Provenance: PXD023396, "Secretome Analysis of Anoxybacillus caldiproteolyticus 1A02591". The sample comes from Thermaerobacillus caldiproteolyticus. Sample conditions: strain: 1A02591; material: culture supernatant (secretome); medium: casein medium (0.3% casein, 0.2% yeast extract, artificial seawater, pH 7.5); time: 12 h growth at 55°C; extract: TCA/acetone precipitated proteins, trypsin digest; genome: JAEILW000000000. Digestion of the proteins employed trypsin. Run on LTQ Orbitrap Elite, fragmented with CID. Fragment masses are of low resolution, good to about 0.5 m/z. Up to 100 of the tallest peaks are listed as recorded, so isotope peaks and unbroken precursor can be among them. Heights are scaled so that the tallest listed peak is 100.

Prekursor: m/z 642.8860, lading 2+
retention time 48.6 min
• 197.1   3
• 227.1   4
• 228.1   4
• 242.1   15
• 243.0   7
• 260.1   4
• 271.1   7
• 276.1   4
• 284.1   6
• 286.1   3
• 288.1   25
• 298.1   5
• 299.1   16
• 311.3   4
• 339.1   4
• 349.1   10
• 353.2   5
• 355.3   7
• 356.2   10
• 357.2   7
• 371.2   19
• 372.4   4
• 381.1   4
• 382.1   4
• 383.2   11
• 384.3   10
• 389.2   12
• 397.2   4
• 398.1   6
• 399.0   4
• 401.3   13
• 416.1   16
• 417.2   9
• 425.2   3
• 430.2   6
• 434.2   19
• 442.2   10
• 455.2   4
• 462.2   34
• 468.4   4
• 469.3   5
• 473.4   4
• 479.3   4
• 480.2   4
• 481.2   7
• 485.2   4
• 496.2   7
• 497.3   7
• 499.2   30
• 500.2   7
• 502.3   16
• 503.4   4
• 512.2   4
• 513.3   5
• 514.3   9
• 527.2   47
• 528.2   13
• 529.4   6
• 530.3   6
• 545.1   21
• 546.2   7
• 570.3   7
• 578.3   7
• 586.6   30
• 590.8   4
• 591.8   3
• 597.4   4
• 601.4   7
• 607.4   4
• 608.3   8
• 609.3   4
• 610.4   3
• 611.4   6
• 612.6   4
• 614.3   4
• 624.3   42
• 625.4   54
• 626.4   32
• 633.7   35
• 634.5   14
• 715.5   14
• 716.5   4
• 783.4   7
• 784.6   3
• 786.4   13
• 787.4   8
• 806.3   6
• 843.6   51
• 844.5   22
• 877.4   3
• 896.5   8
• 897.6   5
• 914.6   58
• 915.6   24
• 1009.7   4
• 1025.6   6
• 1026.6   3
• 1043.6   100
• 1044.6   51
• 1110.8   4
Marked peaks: 276.1 y2, 389.2 y3, 502.3 y4, 601.4 y5, 715.5 y6, 786.4 y7, 843.6 y8, 914.6 y9, 1043.6 y10, 586.6 y11++, 242.1 b2, 371.2 b3, 442.2 b4, 499.2 b5, 570.3 b6, 783.4 b8, 896.5 b9, 1009.7 b10, 1110.8 b11, 1025.6 y10-H2O, 353.2 b3-H2O, 425.2 b4-NH3, 633.7 prec-H2O++, 500.2 b5 iso1, 503.4 y4 iso1, 716.5 y6 iso1, 784.6 b8 iso1, 787.4 y7 iso1, 844.5 y8 iso1, 915.6 y9 iso1, 1044.6 y10 iso1
Leading candidate: LKEAGANVILTR - 0.99
Mods: none | Backbone bonds with an ion: 11 of 11 | Species: Thermaerobacillus caldiproteolyticus